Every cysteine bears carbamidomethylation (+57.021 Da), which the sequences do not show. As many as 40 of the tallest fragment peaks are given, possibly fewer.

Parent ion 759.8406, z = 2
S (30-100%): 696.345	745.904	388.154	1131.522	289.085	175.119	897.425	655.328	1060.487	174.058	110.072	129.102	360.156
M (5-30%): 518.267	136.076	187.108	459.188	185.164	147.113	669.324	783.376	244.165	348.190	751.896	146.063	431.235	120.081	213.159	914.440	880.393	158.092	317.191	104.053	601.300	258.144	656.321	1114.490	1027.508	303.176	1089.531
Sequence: (+42.01)-MDVAYNQHSNAAR
Chance of being right: 0.99
Alternatives: none in contention
Modified residues: acetylation on the N-terminus | Formula: C62H95N21O22S | Bond coverage: 11 of 12 | Source protein: Uncharacterized protein (NCU01487, Q7RXU5) | Taxon: Neurospora crassa | Observed mass: 1517.667 Da
Annotated peaks:
- y1, 175.119
- y3, 317.191
- y4, 431.235
- y5, 518.267
- y6, 655.328
- y7, 783.376
- y8, 897.425
- y9, 1060.487
- y10, 1131.522
- b1, 174.058
- b2, 289.085
- b3, 388.154
- b4, 459.188
- y1-NH3, 158.092
- y8-NH3, 880.393
- y10-NH3, 1114.490
- a1, 146.063
- a3, 360.156
- imm M, 104.053
- imm H, 110.072
- imm Y, 136.076

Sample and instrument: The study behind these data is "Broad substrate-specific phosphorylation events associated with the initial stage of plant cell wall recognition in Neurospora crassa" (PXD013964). Sample source (organism): Neurospora crassa. Recorded for this sample: strain: FGSC 2489; genotype: wild type; medium: Vogel's salts, pre-grown on 2% sucrose; treatment: glucomannodextrins; dose: 2 mM; time: 2 minute. The proteins were cleaved with trypsin. Measured on Q Exactive.